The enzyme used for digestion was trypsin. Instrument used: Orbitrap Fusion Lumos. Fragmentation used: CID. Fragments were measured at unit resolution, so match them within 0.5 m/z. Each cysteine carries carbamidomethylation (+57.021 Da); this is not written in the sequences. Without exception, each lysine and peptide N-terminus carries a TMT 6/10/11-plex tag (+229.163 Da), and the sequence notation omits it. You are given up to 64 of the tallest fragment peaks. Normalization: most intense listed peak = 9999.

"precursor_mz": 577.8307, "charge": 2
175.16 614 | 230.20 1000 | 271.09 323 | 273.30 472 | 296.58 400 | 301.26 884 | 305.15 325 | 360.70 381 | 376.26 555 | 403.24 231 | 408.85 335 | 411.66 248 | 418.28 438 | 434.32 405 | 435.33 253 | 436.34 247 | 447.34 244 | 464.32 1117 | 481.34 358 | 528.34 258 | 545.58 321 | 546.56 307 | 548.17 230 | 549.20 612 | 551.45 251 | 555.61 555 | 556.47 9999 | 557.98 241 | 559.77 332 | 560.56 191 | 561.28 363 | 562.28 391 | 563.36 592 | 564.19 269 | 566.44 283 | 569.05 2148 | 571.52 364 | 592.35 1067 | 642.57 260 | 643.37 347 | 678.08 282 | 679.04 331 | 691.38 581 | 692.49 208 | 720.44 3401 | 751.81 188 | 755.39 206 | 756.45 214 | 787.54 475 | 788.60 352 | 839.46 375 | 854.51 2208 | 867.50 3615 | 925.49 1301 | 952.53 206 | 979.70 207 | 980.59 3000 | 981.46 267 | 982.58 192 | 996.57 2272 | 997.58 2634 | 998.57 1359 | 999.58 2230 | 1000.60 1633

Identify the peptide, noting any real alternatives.
1) AYQQFLR - 99%

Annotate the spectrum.
175.16 y(1), 435.33 y(3), 563.36 y(4), 691.38 y(5), 854.51 y(6), 301.26 b(1), 464.32 b(2), 592.35 b(3), 720.44 b(4), 867.50 b(5), 980.59 b(6), 418.28 y(3)-NH3, 273.30 a(1), 839.46 a(5), 569.05 p-H2O++, 564.19 y(4) isotope, 981.46 b(6) isotope

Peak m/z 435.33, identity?
The peak at m/z 435.33 is y(3): the last 3 residues (FLR), charge 1+.

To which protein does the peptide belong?
Spectrin beta chain, non-erythrocytic 1 (SPTBN1, Q01082), residues 1170 to 1176.